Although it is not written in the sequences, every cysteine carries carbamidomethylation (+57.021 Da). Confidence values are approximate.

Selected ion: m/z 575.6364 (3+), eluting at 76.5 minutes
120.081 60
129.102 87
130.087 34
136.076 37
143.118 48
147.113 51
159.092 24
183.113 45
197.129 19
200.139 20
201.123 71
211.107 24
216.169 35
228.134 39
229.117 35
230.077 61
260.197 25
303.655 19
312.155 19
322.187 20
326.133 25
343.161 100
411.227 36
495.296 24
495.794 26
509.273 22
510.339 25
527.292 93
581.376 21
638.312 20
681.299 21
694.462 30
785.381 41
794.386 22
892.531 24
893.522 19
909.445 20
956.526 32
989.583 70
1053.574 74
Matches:
- INDLTDPN[Deamidated]M[Oxidation]LAHLLK (almost certain)
Theoretical neutral mass: 1723.8815 Da; Precursor mass error: +3.4 ppm; Bonds covered: 9 of 14; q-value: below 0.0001; Species: Streptococcus mutans
Fragment ions: y1-H2O (129.102) | y1-NH3 (130.087) | y1 (147.113) | a2 (200.139) | b2-NH3 (211.107) | b2 (228.134) | y2 (260.197) | internal LAH (322.187) | b3-NH3 (326.133) | b3 (343.161) | y9-CH4SO²⁺ (495.296) | y9-CH4SO²⁺ isotope (495.794) | y4 (510.339) | y9²⁺ (527.292) | y5 (581.376) | internal PN[Deamidated]M[Oxidation]LAH (681.299) | y6 (694.462) | y8 (956.526) | y9-CH4SO (989.583) | y9 (1053.574)

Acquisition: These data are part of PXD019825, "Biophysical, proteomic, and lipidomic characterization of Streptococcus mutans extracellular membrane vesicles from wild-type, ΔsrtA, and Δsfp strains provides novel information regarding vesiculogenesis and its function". Sample: Streptococcus mutans serotype C. Sample conditions: material: cytoplasmic membrane; medium: Terleckyj defined medium; genotype: wild type. Protein digestion was performed with trypsin. The instrument used was Q Exactive HF.